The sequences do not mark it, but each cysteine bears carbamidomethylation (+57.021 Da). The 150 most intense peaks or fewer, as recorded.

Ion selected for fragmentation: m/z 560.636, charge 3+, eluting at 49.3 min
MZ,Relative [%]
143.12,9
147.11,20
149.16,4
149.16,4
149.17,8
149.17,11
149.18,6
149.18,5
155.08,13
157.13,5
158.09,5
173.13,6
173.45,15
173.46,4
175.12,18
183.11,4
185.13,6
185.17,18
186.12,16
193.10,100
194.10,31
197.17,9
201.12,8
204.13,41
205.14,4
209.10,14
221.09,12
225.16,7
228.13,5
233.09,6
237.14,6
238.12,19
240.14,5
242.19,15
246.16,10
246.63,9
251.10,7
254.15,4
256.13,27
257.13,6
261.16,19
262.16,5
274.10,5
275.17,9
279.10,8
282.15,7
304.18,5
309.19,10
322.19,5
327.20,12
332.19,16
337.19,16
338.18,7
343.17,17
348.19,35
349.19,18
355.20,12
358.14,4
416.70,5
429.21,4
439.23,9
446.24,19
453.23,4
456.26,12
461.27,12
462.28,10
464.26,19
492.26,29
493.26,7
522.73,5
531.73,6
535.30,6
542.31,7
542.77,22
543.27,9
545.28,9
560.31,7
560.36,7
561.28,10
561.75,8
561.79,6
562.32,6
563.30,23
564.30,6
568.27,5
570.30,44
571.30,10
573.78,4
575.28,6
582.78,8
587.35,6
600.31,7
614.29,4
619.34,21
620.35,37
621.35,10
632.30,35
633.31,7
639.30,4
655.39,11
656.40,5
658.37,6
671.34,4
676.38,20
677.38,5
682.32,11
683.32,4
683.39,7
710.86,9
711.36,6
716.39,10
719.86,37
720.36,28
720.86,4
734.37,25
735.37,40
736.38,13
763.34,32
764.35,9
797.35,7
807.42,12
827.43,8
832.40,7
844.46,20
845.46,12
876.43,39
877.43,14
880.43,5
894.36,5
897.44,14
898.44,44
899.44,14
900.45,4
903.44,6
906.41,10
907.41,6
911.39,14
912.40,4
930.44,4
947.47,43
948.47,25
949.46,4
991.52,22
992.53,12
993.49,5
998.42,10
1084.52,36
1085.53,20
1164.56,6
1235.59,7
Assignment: LKPGTVHALMGENGAGK
Confidence: near certain
Chemical formula: C72H122N22O22S; Bonds covered: 13 of 16; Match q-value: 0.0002; Organism: Fusobacterium nucleatum; Residues whose order the peaks leave open: L1-K2, G4-V6
Peak identities: 147.11 -> y1 | 186.12 -> y2-H2O | 204.13 -> y2 | 205.14 -> y2 M+1 | 225.16 -> b2-NH3 | 238.12 -> internal-PGT-H2O | 242.19 -> b2 | 256.13 -> internal-PGT | 257.13 -> internal-PGT M+1 | 275.17 -> y3 | 322.19 -> internal-HAL | 332.19 -> y4 | 355.20 -> internal-PGTV | 358.14 -> internal-GENG | 429.21 -> y5-NH3 | 446.24 -> y5 | 453.23 -> internal-HALM | 492.26 -> internal-PGTVH | 493.26 -> internal-PGTVH M+1 | 542.77 -> y11++ | 543.27 -> y11++ M+1 | 563.30 -> internal-PGTVHA | 564.30 -> internal-PGTVHA M+1 | 575.28 -> y6 | 614.29 -> y7-H2O | 632.30 -> y7 | 633.31 -> y7 M+1 | 671.34 -> y14++ | 710.86 -> y15-H2O++ | 711.36 -> y15-H2O++ M+1 | 719.86 -> y15++ | 720.36 -> y15++ M+1 | 720.86 -> y15++ M+2 | 763.34 -> y8 | 764.35 -> y8 M+1 | 876.43 -> y9 | 877.43 -> y9 M+1 | 930.44 -> y10-NH3 | 947.47 -> y10 | 948.47 -> y10 M+1 | 1084.52 -> y11 | 1085.53 -> y11 M+1
Looks chimeric with: RADLNLSNDNETYR (3+, m/z 560.94): 175.12 -> y1 | 338.18 -> y2 | 343.17 -> b3 | 439.23 -> y3 | 456.26 -> b4 | 568.27 -> y4 | 570.30 -> b5 | 682.32 -> y5 | 683.39 -> b6 | 797.35 -> y6 | 911.39 -> y7 | 998.42 -> y8

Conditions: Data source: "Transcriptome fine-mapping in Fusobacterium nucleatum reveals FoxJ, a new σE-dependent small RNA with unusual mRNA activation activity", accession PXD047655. The sample was sourced from Fusobacterium nucleatum subsp. nucleatum ATCC 23726. Gel band excision with in-gel trypsin digestion, or reduction/alkylation, acetone precipitation, Lys-C/trypsin digestion of total protein; nanoLC-MS/MS on Orbitrap Fusion ETD with EASY-nLC 1000; MaxQuant label-free quantification. Sample conditions: strain: ATCC 23726; material: cells; genome: NZ_CP028109.1. Digestion of the proteins employed trypsin. Recorded with HCD fragmentation (instrument: Orbitrap Fusion).